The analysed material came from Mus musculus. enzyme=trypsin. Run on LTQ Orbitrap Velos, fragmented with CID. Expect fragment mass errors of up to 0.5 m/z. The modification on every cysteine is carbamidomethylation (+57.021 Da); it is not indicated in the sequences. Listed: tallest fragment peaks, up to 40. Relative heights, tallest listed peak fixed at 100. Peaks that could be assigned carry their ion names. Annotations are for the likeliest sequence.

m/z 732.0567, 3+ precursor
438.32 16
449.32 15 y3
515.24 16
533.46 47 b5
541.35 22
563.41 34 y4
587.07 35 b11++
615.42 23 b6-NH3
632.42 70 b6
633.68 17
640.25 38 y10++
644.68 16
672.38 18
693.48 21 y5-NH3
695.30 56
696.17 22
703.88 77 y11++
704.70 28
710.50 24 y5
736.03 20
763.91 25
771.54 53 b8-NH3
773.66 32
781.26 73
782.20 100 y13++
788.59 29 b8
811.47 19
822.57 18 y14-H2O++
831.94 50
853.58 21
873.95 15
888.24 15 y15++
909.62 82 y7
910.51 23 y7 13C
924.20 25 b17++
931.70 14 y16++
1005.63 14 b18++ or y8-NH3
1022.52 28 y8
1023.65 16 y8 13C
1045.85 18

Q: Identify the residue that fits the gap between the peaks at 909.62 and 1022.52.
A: The observed gap, 112.90, agrees with the residue mass of leucine or isoleucine (L/I), 113.08.

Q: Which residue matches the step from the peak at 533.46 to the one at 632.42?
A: The spacing comes out at 98.96. That corresponds to valine (V), residue mass 99.07.

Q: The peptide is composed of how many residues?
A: It has 19 residues.

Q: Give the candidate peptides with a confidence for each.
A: FANSLVGVQQQLQAFNTYR(+10.01)
Reliability: 99%

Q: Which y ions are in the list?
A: y3, y4, y5, y7, y8, y10, y11, y13, y15 and y16.

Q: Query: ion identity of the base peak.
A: That's y13++ at m/z 782.20, in other words the last 13 residues (GVQQQLQAFNTYR), charge 2+.